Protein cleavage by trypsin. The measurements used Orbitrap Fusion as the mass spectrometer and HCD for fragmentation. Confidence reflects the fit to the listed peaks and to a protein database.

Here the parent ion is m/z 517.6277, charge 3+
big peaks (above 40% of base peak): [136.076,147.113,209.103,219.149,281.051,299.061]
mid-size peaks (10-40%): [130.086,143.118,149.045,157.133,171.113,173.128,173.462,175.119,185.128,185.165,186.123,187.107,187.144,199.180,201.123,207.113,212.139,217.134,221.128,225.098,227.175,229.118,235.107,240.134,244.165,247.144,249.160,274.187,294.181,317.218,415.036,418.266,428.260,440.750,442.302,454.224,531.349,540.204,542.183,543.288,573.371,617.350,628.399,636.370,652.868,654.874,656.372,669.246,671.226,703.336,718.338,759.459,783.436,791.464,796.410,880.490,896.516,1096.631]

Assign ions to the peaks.
y1-NH3+ at 130.086 | y1+ at 147.113 | y4-NH3++ at 201.123 | a2+ at 219.149 | b2+ at 247.144 | y3+ at 317.218 | y4+ at 418.266 | b8++ at 454.224 | y5+ at 531.349 | y11++ at 617.350 | y12++ at 652.868 | y7+ at 759.459 | y8+ at 896.516 | y10+ at 1096.631

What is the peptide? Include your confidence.
FVAHSLHDIITGIK [0.99]
Probably co-isolated: HSSDDEPFSALAFK, 3+, precursor 517.58. Ions: b2+ at 225.098 | y2+ at 294.181 | b5+ at 542.183 | y6+ at 636.370 | b6+ at 671.226 | y7+ at 783.436 | y8+ at 880.490